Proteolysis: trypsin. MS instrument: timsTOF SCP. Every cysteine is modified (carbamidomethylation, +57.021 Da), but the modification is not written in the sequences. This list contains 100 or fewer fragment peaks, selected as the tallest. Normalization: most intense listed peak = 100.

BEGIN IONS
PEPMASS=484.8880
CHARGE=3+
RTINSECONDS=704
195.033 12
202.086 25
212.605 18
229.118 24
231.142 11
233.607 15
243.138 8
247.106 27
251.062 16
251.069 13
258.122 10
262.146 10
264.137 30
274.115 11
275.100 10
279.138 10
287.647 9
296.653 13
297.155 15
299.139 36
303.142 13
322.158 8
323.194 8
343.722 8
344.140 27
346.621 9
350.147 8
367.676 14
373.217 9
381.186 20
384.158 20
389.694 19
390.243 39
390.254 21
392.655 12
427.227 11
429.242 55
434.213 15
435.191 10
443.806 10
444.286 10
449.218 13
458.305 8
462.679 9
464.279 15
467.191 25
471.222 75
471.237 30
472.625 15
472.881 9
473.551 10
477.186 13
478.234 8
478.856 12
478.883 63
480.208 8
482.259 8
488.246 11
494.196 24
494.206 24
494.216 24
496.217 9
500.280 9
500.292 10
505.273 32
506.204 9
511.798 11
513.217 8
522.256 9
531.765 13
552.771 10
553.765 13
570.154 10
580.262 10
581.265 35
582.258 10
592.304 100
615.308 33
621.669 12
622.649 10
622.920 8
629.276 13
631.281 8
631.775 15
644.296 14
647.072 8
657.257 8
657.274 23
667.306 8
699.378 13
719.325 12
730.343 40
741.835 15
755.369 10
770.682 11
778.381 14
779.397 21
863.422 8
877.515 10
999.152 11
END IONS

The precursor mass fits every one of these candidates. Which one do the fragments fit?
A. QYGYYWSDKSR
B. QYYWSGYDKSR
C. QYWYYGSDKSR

Option A: QYGYYWSDKSR.

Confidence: confident, 99%
Ion assignments:
  262.146 y2
  390.243 y3
  505.273 y4
  592.304 y5
  296.653 y5²⁺
  778.381 y6
  389.694 y6²⁺
  471.222 y7²⁺
  581.265 y9²⁺
  373.217 y3-NH3
  488.246 y4-NH3
  287.647 y5-H2O²⁺
  381.186 y6-NH3²⁺
  274.115 b2-H2O
  275.100 b2-NH3
  494.206 b4-H2O
  657.274 b5-H2O
  264.137 a2
  478.883 parent-H2O³⁺